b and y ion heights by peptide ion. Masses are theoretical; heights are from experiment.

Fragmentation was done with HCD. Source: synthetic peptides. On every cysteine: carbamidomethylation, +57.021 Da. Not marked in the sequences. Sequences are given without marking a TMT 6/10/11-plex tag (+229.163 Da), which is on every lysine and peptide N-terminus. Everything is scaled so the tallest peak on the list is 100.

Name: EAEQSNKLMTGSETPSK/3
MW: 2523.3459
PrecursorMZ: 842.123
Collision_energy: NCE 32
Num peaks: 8
560.361 100 y3
623.346 50 b7^2+
679.888 100 b8^2+
745.408 100 b9^2+
795.932 50 b10^2+
932.480 50 b13^2+
983.004 50 b14^2+
983.538 50 y14^2+

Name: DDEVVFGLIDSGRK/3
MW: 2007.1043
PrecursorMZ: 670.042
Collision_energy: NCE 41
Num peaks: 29
295.203 3 y3^2+
338.719 100 y4^2+
345.197 19 b1
376.276 31 y1
396.232 4 y5^2+
452.774 2 y6^2+
460.224 38 b2
509.316 1 y7^2+
537.827 4 y8^2+
589.267 44 b3
611.361 6 y9^2+
660.896 4 y10^2+
676.430 16 y4
688.335 42 b4
710.430 3 y11^2+
774.951 2 y12^2+
787.404 27 b5
791.457 5 y5
816.925 1 b13^2+
832.464 2 y13^2+
904.541 3 y6
934.472 6 b6
991.493 14 b7
1017.625 1 y7
1074.647 6 y8
1104.578 4 b8
1221.715 4 y9
1320.784 2 y10
1332.688 2 b10

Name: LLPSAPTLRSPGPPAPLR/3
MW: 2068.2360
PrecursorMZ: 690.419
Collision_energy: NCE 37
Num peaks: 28
175.119 60 y1
288.203 3 y2
325.703 12 y6^2+
343.254 78 b1
385.256 11 y3
402.740 6 y8^2+
456.338 74 b2
524.307 3 y10^2+
553.346 8 y5
580.849 4 y11^2+
589.877 29 b9^2+
631.372 2 y12^2+
633.393 14 b10^2+
640.423 12 b4
650.398 13 y6
679.899 11 y13^2+
707.420 11 y7
710.430 32 b12^2+
711.460 33 b5
715.417 6 y14^2+
758.956 10 b13^2+
804.473 41 y8
807.460 100 y16^2+
843.001 28 b15^2+
864.002 39 y17^2+
891.505 26 y9
909.561 6 b7
948.069 11 b17^2+

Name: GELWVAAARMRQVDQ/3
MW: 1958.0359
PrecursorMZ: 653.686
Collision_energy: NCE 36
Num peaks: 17
147.076 25 y1
262.103 25 y2
287.192 4 b1
416.234 21 b2
529.318 79 b3
592.343 18 b9^2+
645.331 7 y5
657.863 4 b10^2+
715.398 100 b4
715.870 7 y12^2+
735.914 7 b11^2+
772.412 11 y13^2+
776.372 11 y6
814.466 29 b5
836.933 7 y14^2+
885.503 11 b6
956.540 4 b7

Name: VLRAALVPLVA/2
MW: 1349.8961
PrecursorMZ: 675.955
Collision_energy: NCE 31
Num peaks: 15
189.123 15 y2
302.207 1 y3
329.239 2 b1
370.753 1 b5^2+
399.260 29 y4
427.295 5 b6^2+
476.829 37 b7^2+
498.329 2 y5
525.355 35 b8^2+
581.897 100 b9^2+
631.432 98 b10^2+
853.582 4 b6
952.651 31 b7
1022.672 1 y10
1162.787 10 b9

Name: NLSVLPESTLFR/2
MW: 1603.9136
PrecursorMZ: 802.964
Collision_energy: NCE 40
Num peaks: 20
175.119 62 y1
322.187 13 y2
344.213 93 b1
435.271 9 y3
457.297 38 b2
536.319 8 y4
544.329 90 b3
623.351 44 y5
643.398 89 b4
752.394 4 y6
756.482 100 b5
849.446 48 y7
853.534 1 b6
962.531 23 y8
982.577 8 b7
1061.599 14 y9
1069.609 5 b8
1148.631 31 y10
1170.657 3 b9
1261.715 18 y11

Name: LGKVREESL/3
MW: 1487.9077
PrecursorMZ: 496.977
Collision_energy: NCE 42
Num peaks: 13
132.102 50 y1
219.134 40 y2
343.254 27 b1
379.270 100 b3^2+
400.276 10 b2
428.805 68 b4^2+
506.855 2 b5^2+
545.327 5 y7^2+
573.838 38 y8^2+
633.320 6 y5
635.898 3 b7^2+
732.389 5 y6
1146.668 3 y8

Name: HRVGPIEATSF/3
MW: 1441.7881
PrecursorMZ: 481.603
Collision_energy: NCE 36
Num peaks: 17
166.086 51 y1
253.118 15 y2
262.169 1 b2^2+
340.214 3 b4^2+
367.229 2 b1
388.740 5 b5^2+
445.282 17 b6^2+
509.803 100 b7^2+
523.330 3 b2
545.322 37 b8^2+
595.846 17 b9^2+
639.362 5 b10^2+
679.420 2 b4
889.557 2 b6
1018.600 9 b7
1076.573 1 y10
1089.637 2 b8

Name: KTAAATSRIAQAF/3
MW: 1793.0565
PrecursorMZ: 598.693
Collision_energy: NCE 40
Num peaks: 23
166.086 100 y1
237.123 31 y2
294.218 44 b1^2+
344.742 56 b2^2+
365.182 3 y3
380.260 78 b3^2+
415.779 72 b4^2+
451.297 75 b5^2+
501.821 83 b6^2+
545.337 39 b7^2+
587.428 6 b1
623.388 17 b8^2+
679.930 6 b9^2+
705.404 8 y6
715.448 14 b10^2+
779.477 25 b11^2+
792.436 14 y7
893.484 17 y8
901.587 8 b5
964.521 28 y9
1035.558 36 y10
1106.595 25 y11
1207.643 33 y12

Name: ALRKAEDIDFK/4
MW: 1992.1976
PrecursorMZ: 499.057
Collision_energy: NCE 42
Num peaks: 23
262.176 2 y2^2+
285.700 5 b3^2+
301.207 14 b1
309.888 1 b4^3+
333.567 2 b5^3+
376.276 64 y1
376.582 18 b6^3+
414.291 10 b2
414.924 100 b7^3+
452.619 2 b8^3+
490.961 48 b9^3+
523.344 71 y2
539.984 1 b10^3+
564.369 5 b6^2+
570.393 5 b3
621.882 21 b7^2+
638.371 30 y3
678.424 2 b8^2+
735.938 21 b9^2+
751.455 19 y4
809.472 1 b10^2+
866.482 3 y5
1066.562 1 y7

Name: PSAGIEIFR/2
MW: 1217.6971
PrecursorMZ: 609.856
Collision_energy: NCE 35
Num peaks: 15
175.119 83 y1
322.187 10 y2
414.255 14 b2
435.271 46 y3
485.292 12 b3
542.314 35 b4
564.314 6 y4
655.398 35 b5
677.398 2 y5
734.420 13 y6
784.440 100 b6
805.457 12 y7
892.489 14 y8
897.524 35 b7
1044.593 19 b8

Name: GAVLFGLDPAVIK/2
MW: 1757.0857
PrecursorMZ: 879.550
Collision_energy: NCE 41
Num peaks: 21
287.192 21 b1
358.229 82 b2
376.276 60 y1
457.297 100 b3
489.360 41 y2
570.381 67 b4
588.428 17 y3
659.465 6 y4
717.450 24 b5
756.518 68 y5
774.471 29 b6
871.545 5 y6
887.555 10 b7
984.629 1 y7
1002.582 39 b8
1041.651 4 y8
1099.635 1 b9
1170.672 5 b10
1188.719 3 y9
1269.740 2 b11
1301.803 1 y10

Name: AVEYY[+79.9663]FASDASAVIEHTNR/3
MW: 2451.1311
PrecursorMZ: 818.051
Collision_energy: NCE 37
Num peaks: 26
175.119 15 y1
264.138 7 y4^2+
289.162 7 y2
301.207 11 b1
385.201 4 y6^2+
390.210 17 y3
400.276 19 b2
434.735 5 y7^2+
470.254 4 y8^2+
527.268 36 y4
529.318 33 b3
549.289 4 y10^2+
656.311 32 y5
692.382 78 b4
769.395 46 y6
868.464 27 y7
935.411 100 b5
939.501 24 y8
1026.533 30 y9
1082.480 30 b6
1097.570 18 y10
1153.517 14 b7
1212.597 13 y11
1299.629 14 y12
1355.576 6 b9
1370.666 6 y13